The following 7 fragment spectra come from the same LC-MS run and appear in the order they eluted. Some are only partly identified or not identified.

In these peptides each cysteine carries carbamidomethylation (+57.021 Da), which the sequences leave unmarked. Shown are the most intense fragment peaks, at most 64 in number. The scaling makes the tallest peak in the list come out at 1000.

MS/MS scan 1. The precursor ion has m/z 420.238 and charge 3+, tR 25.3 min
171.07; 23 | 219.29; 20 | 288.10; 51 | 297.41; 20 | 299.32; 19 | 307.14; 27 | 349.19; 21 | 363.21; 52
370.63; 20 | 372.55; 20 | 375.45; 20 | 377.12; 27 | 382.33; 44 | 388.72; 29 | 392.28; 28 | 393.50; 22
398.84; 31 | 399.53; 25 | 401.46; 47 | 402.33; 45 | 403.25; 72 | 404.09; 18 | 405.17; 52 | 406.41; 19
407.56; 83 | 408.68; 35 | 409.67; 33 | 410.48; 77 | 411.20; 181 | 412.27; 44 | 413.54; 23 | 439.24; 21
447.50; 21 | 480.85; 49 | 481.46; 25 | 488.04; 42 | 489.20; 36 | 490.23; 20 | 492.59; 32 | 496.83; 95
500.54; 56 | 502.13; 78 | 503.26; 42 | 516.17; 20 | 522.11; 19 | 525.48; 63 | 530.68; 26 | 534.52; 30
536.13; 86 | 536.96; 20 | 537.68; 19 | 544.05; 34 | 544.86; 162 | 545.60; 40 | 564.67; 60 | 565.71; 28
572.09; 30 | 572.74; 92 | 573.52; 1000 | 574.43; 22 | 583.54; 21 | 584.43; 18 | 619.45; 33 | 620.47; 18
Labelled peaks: b2 = 171.07 | y9-H2O^2 or y9-NH3^2 = 536.13 | y9^2 = 544.86 | y10^2 = 573.52
Assignment: IGQLSEKEVQK - moderate

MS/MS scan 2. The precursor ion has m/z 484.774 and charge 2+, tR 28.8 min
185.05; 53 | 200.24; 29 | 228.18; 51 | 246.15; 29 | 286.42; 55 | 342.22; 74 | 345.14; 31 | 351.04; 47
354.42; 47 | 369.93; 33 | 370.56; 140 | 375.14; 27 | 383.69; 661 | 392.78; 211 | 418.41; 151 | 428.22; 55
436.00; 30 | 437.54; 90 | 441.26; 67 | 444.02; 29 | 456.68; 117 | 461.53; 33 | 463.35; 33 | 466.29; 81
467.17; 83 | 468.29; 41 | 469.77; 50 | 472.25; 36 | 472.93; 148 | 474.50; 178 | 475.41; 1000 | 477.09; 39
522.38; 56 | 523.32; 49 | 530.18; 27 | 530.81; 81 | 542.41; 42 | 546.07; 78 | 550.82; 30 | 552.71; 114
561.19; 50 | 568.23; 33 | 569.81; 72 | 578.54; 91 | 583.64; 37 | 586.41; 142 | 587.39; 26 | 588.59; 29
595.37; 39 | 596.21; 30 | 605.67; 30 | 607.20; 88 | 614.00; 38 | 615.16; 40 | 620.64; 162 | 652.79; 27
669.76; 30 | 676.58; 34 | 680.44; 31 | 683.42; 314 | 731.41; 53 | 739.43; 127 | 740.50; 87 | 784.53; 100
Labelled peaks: b2 = 185.05 | y2-H2O = 200.24 | y8-H2O^2 or b4 = 383.69 | y8^2 = 392.78 | p-H2O^2 = 475.41 | y6 = 586.41 | y6 M+1 = 587.39 | b7 = 680.44 | y7 = 683.42 | y8 = 784.53
Assignment: SPTPPSIAAK - moderate

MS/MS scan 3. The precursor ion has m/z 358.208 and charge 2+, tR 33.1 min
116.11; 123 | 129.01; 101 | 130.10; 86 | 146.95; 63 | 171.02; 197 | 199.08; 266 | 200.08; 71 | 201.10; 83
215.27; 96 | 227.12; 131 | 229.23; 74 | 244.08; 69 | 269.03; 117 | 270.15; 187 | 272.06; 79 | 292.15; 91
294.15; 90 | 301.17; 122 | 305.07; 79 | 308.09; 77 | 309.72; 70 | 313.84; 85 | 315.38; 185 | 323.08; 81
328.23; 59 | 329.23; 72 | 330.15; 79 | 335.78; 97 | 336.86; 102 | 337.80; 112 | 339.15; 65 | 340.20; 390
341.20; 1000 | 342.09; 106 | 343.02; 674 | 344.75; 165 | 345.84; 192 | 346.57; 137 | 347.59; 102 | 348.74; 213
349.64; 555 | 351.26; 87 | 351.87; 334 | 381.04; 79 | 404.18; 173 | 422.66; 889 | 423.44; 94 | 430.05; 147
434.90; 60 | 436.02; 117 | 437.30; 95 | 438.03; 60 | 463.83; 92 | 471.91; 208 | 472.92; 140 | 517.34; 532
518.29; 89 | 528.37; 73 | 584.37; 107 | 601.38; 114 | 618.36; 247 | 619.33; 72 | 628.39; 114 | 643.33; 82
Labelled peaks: no assignments
Assignment: none found

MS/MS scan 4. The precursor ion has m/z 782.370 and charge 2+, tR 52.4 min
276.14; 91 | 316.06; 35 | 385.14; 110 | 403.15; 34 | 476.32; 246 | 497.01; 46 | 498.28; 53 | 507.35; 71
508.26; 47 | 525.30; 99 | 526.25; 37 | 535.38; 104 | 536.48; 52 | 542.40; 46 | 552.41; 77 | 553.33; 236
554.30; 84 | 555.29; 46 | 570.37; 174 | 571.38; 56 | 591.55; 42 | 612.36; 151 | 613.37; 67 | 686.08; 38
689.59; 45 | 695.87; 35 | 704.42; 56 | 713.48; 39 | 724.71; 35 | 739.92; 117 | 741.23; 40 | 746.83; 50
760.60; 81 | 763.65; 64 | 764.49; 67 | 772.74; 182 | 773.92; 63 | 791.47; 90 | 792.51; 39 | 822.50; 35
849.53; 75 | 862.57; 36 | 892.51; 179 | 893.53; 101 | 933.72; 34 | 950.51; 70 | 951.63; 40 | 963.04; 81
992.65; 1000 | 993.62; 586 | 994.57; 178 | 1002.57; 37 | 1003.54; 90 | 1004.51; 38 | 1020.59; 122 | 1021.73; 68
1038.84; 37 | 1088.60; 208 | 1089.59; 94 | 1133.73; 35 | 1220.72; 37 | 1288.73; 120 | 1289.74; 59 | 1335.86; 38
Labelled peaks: no assignments
Assignment: not identified

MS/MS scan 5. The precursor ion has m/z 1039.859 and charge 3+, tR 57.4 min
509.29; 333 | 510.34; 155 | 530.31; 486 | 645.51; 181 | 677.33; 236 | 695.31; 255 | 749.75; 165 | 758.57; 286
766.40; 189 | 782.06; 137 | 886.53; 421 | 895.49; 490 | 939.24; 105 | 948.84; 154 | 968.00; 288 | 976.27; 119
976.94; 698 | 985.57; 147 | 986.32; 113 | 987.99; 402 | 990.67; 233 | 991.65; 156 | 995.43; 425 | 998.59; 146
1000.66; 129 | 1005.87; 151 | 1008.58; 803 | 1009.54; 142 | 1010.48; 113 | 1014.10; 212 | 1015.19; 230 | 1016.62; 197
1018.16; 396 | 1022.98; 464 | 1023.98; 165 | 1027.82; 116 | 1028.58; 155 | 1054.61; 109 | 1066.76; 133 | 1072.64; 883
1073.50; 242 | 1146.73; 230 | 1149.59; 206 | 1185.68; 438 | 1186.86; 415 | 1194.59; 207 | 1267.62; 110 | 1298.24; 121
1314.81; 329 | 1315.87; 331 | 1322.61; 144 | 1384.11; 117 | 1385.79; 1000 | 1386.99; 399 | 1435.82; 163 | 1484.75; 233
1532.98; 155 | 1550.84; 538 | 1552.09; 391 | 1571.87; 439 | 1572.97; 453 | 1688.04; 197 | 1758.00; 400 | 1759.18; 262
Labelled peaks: no assignments
Assignment: not identified

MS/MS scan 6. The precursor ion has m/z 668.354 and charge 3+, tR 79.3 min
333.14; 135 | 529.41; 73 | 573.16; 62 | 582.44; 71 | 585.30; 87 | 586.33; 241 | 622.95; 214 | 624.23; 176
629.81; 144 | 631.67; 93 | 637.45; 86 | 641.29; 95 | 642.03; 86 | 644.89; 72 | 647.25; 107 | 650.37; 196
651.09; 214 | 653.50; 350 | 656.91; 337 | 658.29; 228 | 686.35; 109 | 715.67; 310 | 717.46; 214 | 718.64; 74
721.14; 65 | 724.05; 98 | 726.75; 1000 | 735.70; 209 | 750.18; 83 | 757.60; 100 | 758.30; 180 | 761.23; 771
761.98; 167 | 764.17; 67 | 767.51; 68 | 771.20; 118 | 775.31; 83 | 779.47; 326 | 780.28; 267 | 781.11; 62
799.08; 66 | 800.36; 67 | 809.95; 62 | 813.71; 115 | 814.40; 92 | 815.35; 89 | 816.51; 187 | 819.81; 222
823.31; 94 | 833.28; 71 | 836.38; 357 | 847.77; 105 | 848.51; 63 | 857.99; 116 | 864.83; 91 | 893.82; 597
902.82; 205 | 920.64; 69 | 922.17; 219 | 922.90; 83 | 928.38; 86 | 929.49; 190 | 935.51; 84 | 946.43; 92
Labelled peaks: b5 = 647.25 | b6-NH3 = 758.30 | b6 = 775.31 | b14^2 = 779.47 | y8 = 816.51 | b16^2 = 864.83 | y17^2 or b8-NH3 = 928.38 | y9 = 929.49
Assignment: M[Oxidation]RLETQAVELDALAVAEK - low

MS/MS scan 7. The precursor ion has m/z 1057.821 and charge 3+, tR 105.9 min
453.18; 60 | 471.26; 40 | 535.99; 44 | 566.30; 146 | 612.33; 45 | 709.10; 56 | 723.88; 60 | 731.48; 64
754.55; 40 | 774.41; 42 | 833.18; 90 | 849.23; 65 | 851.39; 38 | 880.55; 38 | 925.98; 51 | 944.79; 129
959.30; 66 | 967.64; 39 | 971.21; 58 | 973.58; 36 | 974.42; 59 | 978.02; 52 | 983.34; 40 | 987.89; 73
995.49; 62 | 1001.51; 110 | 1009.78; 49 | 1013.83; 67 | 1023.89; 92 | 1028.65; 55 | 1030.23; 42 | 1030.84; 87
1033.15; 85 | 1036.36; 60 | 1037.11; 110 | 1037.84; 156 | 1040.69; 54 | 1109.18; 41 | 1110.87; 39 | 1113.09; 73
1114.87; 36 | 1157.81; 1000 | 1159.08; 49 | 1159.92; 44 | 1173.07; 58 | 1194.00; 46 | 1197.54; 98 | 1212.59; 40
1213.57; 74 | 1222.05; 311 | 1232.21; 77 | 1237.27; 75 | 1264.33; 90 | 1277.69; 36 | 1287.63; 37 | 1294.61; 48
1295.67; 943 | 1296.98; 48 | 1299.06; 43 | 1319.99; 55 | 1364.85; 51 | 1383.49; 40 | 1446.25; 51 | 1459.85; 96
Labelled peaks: no assignments
Assignment: no confident match

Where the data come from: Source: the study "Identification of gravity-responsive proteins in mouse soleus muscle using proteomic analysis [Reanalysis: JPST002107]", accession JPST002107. Taxon: Mus musculus. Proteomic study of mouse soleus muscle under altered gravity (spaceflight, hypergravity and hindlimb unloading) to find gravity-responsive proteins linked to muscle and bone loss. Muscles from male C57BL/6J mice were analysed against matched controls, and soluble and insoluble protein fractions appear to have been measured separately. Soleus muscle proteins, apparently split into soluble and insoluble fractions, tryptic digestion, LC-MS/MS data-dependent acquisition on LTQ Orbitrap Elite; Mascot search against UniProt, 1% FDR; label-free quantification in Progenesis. The sample: strain: C57BL/6J; material: soleus muscle; treatment: hypergravity. Protein digestion was performed with trypsin. Instrument for these spectra: LTQ Orbitrap Elite. Fragments were measured at unit resolution, so match them within 0.5 m/z.